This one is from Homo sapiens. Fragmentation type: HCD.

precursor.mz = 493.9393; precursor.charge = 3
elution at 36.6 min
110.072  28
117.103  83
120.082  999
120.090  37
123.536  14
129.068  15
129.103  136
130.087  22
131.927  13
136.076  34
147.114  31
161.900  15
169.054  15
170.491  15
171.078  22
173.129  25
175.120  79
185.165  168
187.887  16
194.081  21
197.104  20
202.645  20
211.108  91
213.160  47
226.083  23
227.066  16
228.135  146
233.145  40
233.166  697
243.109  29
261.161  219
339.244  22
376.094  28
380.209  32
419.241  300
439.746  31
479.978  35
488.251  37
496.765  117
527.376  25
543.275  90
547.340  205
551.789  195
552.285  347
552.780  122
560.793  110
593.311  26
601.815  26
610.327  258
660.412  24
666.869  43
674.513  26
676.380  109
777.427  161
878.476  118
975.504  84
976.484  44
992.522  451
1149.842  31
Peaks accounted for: 175.12 is y1 +R, 419.24 is y3 +PF, 547.34 is y4 +K, 676.38 is y5 +E, 777.43 is y6 +T, 878.48 is y7 +T, 439.75 is y7²⁺, 992.52 is y8 +N, 496.77 is y8²⁺, 560.79 is y9²⁺ +Q, 610.33 is y10²⁺ +V, 666.87 is y11²⁺ +L, 261.16 is b2 +FL, 380.21 is y6-H2O²⁺, 975.50 is y8-NH3, 488.25 is y8-NH3²⁺, 551.79 is y9-H2O²⁺, 552.29 is y9-NH3²⁺, 601.82 is y10-NH3²⁺, 233.17 is a2, 185.17 is internal LV-CO, 213.16 is internal LV, 228.14 is internal VQ, 243.11 is internal QN, 120.08 is F immonium
Putative IDs:
* FLVQNTTEKPFR, probability 99%
Elemental formula: C68H106N18O19
Error: +5.3 ppm
Intensity explained: 80%
Cleavages seen: 10 of 11
From protein: Serpin B10 (SERPINB10, P48595)
Residues: 197-208
Taxon: Homo sapiens
Precursor neutral mass: 1478.796 Da
Order not fixed by the main ion series: P10-F11